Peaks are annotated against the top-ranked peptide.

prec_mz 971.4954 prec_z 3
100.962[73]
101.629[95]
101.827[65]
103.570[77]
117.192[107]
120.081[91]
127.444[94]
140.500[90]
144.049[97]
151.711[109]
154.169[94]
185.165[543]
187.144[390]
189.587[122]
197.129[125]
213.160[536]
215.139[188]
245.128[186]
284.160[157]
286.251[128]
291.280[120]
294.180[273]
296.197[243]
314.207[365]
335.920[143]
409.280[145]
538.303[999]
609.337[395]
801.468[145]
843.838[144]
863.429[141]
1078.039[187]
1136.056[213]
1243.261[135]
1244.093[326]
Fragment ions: y2 294.180; y4 538.303; y5 609.337; y19(2+) 1078.039; b2 213.160; b3 314.207; b3-H2O 296.197; b4-H2O 409.280; a2 185.165; LT-CO internal 187.144; LT-H2O internal 197.129; LT internal 215.139; PF internal 245.128; F immonium 120.081
Possible identities:
1. VLTLSEDSPYETLHSFISNAVAPFFK [60%]

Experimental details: Species: Homo sapiens. Conditions of this sample: run type: fraction series; material: purified dynactin complex from brain; treatment: BS3 crosslinking; dose: 1.5 mM BS3; time: 2 hours crosslinking at 4 °C; extract: peptide size exclusion crosslink enrichment; fraction: SEC fraction 10. The peptides come from proteins digested with trypsin. Instrument | Orbitrap Fusion Lumos.